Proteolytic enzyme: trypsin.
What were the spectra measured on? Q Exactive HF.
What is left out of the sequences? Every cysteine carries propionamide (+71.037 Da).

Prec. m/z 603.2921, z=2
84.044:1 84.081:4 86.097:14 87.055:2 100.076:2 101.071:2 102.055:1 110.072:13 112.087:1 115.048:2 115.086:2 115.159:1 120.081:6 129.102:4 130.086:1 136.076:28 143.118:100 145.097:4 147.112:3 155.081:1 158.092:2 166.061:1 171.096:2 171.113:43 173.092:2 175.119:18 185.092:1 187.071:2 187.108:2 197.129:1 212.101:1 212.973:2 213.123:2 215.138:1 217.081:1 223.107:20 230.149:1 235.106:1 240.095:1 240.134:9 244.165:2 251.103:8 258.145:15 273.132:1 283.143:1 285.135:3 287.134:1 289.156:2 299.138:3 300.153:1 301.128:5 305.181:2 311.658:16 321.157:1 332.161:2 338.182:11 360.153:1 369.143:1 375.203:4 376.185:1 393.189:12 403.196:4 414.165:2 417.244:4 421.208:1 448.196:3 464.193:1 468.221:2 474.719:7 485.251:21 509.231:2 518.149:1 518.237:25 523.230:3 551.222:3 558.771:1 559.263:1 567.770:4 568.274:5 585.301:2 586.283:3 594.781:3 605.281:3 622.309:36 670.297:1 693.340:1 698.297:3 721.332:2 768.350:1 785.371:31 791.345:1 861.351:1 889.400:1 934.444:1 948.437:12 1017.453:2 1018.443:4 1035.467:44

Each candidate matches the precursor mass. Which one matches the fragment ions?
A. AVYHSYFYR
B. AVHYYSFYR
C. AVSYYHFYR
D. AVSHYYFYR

Which one? C, AVSYYHFYR.

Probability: 0.99
Annotated peaks:
110.07 → immonium H
112.09 → immonium R-NH3
120.08 → immonium F
136.08 → immonium Y
143.12 → a2
158.09 → y1-NH3
171.11 → b2
175.12 → y1
187.11 → int. VS
223.11 → int. SY-CO
230.15 → a3
240.13 → b3-H2O
251.10 → int. SY
258.15 → b3
273.13 → int. YH-CO
285.14 → int. HF
301.13 → int. YH
311.66 → y4++
321.16 → y2-NH3
338.18 → y2
393.19 → y5++
403.20 → b4-H2O
414.17 → int. SYY
421.21 → b4
448.20 → int. YHF
464.19 → int. YYH
468.22 → y3-NH3
474.72 → y6++
485.25 → y3
509.23 → y7-H2O++
518.24 → y7++
551.22 → int. SYYH
558.77 → y8-H2O++
559.26 → y8-NH3++
567.77 → y8++
568.27 → y8++ M+1
594.78 → parent-NH3++
605.28 → y4-NH3
622.31 → y4
721.33 → b6
768.35 → y5-NH3
785.37 → y5
948.44 → y6
1017.45 → y7-H2O
1018.44 → y7-NH3
1035.47 → y7